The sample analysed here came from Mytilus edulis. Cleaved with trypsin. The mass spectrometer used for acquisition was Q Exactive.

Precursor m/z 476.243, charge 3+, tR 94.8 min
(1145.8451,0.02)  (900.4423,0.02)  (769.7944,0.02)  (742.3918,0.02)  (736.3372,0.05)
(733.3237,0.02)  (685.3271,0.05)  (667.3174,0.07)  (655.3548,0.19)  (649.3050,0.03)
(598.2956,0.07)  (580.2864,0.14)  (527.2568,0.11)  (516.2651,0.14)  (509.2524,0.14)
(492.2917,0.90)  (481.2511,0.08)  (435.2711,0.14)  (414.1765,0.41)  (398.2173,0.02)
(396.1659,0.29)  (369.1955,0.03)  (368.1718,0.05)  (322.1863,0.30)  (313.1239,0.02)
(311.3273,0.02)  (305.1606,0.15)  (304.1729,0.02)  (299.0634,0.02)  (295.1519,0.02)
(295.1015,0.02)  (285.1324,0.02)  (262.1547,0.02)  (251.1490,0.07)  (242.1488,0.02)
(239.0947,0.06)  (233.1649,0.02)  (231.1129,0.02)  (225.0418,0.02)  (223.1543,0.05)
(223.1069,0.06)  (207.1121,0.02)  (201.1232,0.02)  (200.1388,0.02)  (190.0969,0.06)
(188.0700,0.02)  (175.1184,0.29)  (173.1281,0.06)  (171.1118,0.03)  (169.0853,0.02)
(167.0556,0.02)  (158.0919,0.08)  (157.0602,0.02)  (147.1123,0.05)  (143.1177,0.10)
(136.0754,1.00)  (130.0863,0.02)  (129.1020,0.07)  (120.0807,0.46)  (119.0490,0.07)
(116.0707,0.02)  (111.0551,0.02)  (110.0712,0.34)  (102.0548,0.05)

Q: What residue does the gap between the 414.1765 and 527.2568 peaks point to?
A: The separation is 113.0803, consistent with leucine or isoleucine (L/I) at residue mass 113.0841.

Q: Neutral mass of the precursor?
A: 1425.707 Da = 3 × (m/z − 1.00728).

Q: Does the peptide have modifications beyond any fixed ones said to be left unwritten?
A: Nope.

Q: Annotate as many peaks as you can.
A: 102.0548 a1, 110.0712 immonium H, 120.0807 immonium F, 136.0754 immonium Y, 143.1177 int GL-CO, 158.0919 y1-NH3, 171.1118 int GL, 175.1184 y1, 223.1543 int HI-CO, 251.1490 int HI, 285.1324 int FH, 305.1606 y2-NH3, 322.1863 y2, 396.1659 b3-H2O, 398.2173 int FHI, 414.1765 b3, 435.2711 y3, 492.2917 y4, 509.2524 b4-H2O, 527.2568 b4, 580.2864 b5-H2O, 598.2956 b5, 655.3548 y5, 667.3174 b6-H2O, 685.3271 b6, 742.3918 y6

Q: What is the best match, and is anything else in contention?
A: EFHIASSYGLFR, probability 0.99